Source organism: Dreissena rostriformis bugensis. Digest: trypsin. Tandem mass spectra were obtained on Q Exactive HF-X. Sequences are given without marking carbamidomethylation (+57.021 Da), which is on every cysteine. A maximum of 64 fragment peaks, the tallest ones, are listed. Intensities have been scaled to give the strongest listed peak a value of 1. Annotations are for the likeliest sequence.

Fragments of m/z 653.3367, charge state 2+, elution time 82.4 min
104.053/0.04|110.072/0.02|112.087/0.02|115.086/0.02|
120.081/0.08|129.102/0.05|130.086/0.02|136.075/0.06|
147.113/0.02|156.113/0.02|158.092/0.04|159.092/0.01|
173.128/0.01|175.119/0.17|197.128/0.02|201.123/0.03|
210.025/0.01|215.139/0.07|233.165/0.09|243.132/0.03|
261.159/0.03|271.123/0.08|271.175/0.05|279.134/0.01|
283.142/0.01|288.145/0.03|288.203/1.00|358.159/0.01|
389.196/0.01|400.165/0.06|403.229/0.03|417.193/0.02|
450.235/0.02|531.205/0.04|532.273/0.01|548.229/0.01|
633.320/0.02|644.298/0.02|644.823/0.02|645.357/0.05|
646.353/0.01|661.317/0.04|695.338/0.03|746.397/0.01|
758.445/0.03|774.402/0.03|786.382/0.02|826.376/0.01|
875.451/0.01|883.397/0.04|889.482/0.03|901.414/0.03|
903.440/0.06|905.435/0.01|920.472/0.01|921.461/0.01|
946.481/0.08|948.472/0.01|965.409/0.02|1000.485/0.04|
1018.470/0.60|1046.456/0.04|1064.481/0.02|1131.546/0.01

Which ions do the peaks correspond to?
104.053 immonium M; 112.087 immonium R-NH3; 158.092 y_1-NH3; 175.119 y_1; 215.139 internal LE-CO; 243.132 internal LE; 271.123 b_2-NH3; 271.175 y_2-NH3; 288.145 b_2; 288.203 y_2; 358.159 internal LED; 389.196 a_3; 400.165 b_3-NH3; 403.229 y_3; 417.193 b_3; 531.205 b_4-NH3; 532.273 y_4; 548.229 b_4; 633.320 a_5; 644.298 b_5-NH3; 644.823 precursor-NH3 2+; 645.357 y_5; 661.317 b_5; 758.445 y_6; 774.402 b_6; 875.451 a_7; 889.482 y_7; 903.440 b_7; 1018.470 b_8; 1131.546 b_9

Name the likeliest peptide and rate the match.
MREMILEDLR (confident, 99%)